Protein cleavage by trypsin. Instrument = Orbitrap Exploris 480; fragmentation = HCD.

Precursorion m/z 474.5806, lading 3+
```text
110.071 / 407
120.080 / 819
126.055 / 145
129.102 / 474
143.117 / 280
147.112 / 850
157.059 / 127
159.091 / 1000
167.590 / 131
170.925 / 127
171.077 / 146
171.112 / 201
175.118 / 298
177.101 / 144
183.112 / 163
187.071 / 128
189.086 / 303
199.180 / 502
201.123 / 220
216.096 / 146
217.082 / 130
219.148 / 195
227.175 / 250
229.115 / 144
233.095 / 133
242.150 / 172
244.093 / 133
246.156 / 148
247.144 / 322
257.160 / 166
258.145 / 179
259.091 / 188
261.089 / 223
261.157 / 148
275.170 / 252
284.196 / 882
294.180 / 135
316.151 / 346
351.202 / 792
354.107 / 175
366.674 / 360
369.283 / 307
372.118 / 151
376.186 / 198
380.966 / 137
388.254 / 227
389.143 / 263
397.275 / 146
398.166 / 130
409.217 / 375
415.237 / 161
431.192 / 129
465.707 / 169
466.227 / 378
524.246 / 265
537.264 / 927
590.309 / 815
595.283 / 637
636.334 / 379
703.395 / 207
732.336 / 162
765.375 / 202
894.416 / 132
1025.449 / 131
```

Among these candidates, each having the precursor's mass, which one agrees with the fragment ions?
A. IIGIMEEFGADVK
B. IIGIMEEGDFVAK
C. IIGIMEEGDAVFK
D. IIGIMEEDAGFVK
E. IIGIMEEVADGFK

Pick E, IIGIMEEVADGFK.

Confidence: 0.99
Assigned peaks: y1 147.112, y2 294.180, y3 351.202, y4 466.227, y5 537.264, y6 636.334, y7 765.375, y8 894.416, y9 1025.449, b2 227.175, b3 284.196, b4 397.275, y1-H2O 129.102, y3-NH3^2 167.590, a2 199.180, a4 369.283, internal ADG 244.093, internal IGIM 415.237, internal GIME 431.192, immonium F 120.080